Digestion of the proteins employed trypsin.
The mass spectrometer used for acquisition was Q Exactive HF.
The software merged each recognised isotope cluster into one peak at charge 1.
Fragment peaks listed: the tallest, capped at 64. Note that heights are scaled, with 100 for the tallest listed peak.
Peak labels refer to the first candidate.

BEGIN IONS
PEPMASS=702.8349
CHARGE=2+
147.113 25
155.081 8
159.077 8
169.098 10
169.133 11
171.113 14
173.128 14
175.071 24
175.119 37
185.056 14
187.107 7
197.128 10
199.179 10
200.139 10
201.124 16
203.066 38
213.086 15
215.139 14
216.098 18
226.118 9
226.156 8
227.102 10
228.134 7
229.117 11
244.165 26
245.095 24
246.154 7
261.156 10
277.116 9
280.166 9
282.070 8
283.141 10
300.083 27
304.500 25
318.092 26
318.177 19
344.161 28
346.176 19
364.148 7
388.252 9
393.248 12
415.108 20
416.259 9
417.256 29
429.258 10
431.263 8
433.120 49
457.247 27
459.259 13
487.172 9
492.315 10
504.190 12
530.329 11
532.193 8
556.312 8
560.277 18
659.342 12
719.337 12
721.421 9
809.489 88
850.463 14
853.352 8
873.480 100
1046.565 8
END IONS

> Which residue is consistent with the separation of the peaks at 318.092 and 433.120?
Gap of 115.028 observed, consistent with residue mass 115.027 for aspartate (D).

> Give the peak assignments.
873.480 (y8) | 809.489 (y8-CH4SO) | 433.120 (b4) | 203.066 (b2) | 344.161 (internal VPM(ox)) | 300.083 (b3-H2O) | 457.247 (internal PM(ox)VL) | 318.092 (b3) | 147.113 (y1) | 175.071 (a2) | 415.108 (b4-H2O) | 318.177 (y3) | 185.056 (b2-H2O) | 504.190 (a5) | 530.329 (y5) | 261.156 (y2) | 532.193 (b5) | 556.312 (internal PM(ox)VLV)

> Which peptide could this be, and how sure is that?
DSDDVPM(ox)VLVGNK
Confidence in the match: firm, 98%

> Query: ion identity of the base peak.
The m/z 873.480 peak is y8, meaning the last 8 residues (PMVLVGNK), charge 1+.